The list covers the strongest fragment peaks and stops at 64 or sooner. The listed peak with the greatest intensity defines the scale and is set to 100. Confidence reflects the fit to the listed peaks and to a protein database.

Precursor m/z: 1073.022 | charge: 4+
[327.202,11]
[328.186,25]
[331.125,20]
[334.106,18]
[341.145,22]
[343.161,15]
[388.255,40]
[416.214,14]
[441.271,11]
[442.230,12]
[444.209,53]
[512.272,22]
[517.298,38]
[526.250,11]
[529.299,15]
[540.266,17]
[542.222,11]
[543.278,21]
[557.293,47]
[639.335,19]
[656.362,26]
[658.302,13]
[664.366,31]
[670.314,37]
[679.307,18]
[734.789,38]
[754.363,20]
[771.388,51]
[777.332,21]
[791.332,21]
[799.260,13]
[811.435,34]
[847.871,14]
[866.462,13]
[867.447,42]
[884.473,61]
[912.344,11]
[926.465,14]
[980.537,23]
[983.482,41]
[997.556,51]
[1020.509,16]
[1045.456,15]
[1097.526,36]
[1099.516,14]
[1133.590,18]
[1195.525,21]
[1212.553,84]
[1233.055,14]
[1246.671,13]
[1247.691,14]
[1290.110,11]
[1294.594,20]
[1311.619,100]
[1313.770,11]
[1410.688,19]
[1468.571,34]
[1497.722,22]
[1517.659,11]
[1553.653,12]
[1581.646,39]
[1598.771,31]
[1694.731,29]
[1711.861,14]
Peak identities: 327.202 (NLV internal); 328.186 (LVD internal); 331.125 (TDN internal); 341.145 (PQD internal); 343.161 (DNL internal); 388.255 (y3); 416.214 (a4); 441.271 (LVDI internal); 442.230 (DNLV internal); 444.209 (b4); 517.298 (y4); 529.299 (a5); 540.266 (b5-NH3); 542.222 (PQDSN internal); 557.293 (b5); 639.335 (b6-NH3); 656.362 (b6); 664.366 (y5); 670.314 (PQDSNK internal); 754.363 (b7-NH3); 771.388 (b7); 799.260 (PYDM[Oxidation]M[Oxidation]E internal); 811.435 (y6); 866.462 (b8-H2O); 867.447 (b8-NH3); 884.473 (b8); 926.465 (y7); 980.537 (b9-NH3); 983.482 (y8); 997.556 (b9); 1097.526 (y9); 1195.525 (y10-NH3); 1212.553 (y10); 1233.055 (b21++); 1294.594 (y11-NH3); 1311.619 (y11); 1410.688 (y12); 1497.722 (y13); 1598.771 (y14); 1711.861 (y15)
Assignment: ITDNLVDIIPQDSNKPYDM[Oxidation]M[Oxidation]EIITSVVDNGDFFEIQK
ID confidence: 99%
Modified residues: oxidation on M19 and oxidation on M20; Calculated monoisotopic mass: 4288.0443 Da; Share of listed intensity explained: 73%; Bond coverage: 20 of 36; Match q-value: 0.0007; Order not fixed by the main ion series: I1-N4, P10-E21, I35-K37

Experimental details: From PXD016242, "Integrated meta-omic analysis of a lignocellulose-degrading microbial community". Sample conditions: organism: SEM1b microbial consortium (Ruminiclostridium thermocellum, Coprothermobacter proteolyticus, Methanothermobacter thermautotrophicus and others); material: cells from culture; medium: spruce cellulose medium; time: 23 h. The digest was prepared with trypsin. The peptide ions were fragmented by HCD; the mass spectrometer was Q Exactive.